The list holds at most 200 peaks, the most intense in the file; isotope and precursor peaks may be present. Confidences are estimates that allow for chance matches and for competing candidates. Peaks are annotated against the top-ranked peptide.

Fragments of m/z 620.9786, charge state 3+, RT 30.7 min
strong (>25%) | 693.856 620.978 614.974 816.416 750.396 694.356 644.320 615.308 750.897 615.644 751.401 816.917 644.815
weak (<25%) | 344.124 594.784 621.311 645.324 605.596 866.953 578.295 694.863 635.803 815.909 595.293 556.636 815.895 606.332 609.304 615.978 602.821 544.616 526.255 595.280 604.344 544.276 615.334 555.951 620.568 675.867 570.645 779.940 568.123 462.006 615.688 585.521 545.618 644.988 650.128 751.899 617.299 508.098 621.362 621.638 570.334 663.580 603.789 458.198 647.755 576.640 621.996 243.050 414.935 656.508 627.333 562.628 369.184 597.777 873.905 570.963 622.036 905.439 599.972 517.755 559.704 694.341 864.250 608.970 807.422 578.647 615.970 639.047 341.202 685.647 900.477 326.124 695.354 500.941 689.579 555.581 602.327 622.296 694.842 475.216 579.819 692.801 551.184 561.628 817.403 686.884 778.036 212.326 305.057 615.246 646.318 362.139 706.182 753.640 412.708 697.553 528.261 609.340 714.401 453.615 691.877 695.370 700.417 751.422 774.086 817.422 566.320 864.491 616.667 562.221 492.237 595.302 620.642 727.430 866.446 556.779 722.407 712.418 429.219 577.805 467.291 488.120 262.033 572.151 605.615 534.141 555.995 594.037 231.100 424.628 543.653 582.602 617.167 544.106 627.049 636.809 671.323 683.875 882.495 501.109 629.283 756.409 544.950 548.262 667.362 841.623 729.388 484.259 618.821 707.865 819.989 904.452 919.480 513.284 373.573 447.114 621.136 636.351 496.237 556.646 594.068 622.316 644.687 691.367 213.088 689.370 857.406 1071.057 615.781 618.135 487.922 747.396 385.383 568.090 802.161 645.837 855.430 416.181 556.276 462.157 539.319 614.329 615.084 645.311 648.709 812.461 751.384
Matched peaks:
- 526.255: y8++
- 594.784: y9++
- 644.320: y10++
- 693.856: y11++
- 750.396: y12++
- 815.909: y13++
- 544.276: y13+++
- 866.446: y14++
- 231.100: b2+
- 362.139: b3+
- 635.803: y10-NH3++
- 213.088: b2-H2O+
- 344.124: b3-H2O+
- 556.276: b5-H2O+
- 855.430: b14-H2O++
- 614.974: parent-H2O+++
- 620.978: parent+++
- 595.280: y9++ M+1
- 615.308: parent-H2O+++ M+1
- 615.644: parent-H2O+++ M+2
- 621.311: parent+++ M+1
- 694.356: y11++ M+1
- 694.863: y11++ M+2
- 695.370: y11++ M+3
- 750.897: y12++ M+1
- 751.401: y12++ M+2
- 751.899: y12++ M+3
ID: ETMLVVHMPRFRTED [very likely, 90%]
Mods: none
Molecular formula: C80H129N23O24S2
Error: +6.3 ppm
Cleavages seen: 7 of 14
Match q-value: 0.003
Source protein: Antithrombin-III (Serpinc1, P32261)
Species: Mus musculus
Neutral mass: 1859.914 Da

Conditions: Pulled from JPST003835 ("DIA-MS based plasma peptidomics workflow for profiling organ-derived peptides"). In terms of species, the sample is from Mus musculus. Sample conditions: material: liver; extract: endogenous peptide extract. Take into account that no protease digestion was applied to these peptides. Recorded on timsTOF HT.